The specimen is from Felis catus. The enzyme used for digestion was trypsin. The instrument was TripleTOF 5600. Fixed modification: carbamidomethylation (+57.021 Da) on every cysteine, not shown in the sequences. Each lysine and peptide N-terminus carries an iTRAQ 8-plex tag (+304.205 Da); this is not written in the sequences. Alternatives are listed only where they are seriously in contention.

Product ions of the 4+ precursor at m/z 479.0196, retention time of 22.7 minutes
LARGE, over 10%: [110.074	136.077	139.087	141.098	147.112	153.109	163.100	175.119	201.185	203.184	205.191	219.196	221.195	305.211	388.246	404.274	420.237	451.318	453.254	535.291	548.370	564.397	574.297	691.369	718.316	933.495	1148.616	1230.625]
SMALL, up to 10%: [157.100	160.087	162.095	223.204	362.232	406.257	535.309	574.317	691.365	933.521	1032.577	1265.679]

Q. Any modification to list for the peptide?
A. The answer is no.

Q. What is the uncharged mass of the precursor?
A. The calculation (m/z − 1.00728) × 4 returns 1912.049 Da.

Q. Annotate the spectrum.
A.
mz,ion
451.32,y1+
564.40,y2+
420.24,b1+
691.37,b3+
933.50,b5+
1032.58,b6+
574.30,b7++
1230.63,b8-H2O+
305.21,tag ion

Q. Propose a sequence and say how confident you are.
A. DRDLEVDTTLK 0.99

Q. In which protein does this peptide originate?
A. Collagen type I alpha 1 chain (COL1A1, A0ABI7YWL3), residues 1223 to 1233.

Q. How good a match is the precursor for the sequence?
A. The theoretical value, m/z 479.0254, yields a relative error of -12.2 ppm.